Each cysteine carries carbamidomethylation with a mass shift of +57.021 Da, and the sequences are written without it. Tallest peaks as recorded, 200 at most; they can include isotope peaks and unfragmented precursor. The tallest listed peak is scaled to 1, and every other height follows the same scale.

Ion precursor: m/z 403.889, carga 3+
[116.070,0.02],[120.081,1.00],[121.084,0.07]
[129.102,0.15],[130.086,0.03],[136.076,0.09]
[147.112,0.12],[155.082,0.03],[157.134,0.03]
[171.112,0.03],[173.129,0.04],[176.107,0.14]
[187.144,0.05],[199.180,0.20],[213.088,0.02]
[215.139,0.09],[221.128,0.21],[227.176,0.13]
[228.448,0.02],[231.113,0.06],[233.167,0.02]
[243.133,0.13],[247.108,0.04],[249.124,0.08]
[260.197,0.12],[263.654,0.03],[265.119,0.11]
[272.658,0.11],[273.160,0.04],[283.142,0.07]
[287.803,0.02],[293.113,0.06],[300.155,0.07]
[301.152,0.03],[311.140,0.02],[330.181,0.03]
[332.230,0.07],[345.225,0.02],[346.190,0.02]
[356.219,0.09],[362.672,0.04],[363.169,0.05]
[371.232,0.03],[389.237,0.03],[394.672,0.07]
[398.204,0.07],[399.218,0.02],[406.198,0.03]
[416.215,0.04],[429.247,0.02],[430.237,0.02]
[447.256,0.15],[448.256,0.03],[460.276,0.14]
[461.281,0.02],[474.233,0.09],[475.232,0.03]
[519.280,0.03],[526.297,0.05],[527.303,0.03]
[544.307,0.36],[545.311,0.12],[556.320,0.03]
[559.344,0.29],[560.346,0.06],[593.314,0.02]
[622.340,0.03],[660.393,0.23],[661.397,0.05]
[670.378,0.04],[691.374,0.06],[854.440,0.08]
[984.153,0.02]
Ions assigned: 120.081 imm. F; 544.307 y5; 199.180 a2; 447.256 y4; 129.102 y1-H2O; 227.176 b2; 243.133 int LE; 545.311 y5 iso1; 147.112 y1; 265.119 int EY-CO; 272.658 y5++; 356.219 b3; 215.139 int LE-CO; 136.076 imm. Y; 854.440 y7; 121.084 imm. F iso1; 398.204 int PN(deam)GK; 283.142 int YF-CO; 332.230 y3; 691.374 y6; 293.113 int EY; 273.160 y5++ iso1; 130.086 y1-NH3; 519.280 b4; 406.198 int LEY; 301.152 int N(deam)GK; 448.256 y4 iso1; 429.247 y4-H2O; 346.190 y6++; 430.237 y4-NH3; 311.140 int YF; 213.088 int PN(deam)
Rank 1: ILEYFPN(deam)GKK
Estimated confidence: almost certain
Alternative assignments: none
Formula: C58H88N12O16
Calculated mass: 1208.6441 Da
Explained intensity: 60%
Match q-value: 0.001
Neutral mass: 1208.645 Da

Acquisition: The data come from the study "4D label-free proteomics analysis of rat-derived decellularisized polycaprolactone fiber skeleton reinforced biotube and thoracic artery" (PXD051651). Species sampled: Rattus norvegicus. Recorded for this sample: material: decellularized polycaprolactone fiber reinforced biotube. The enzyme used for digestion was trypsin. Fragment spectra were generated by HCD and measured on Orbitrap Fusion.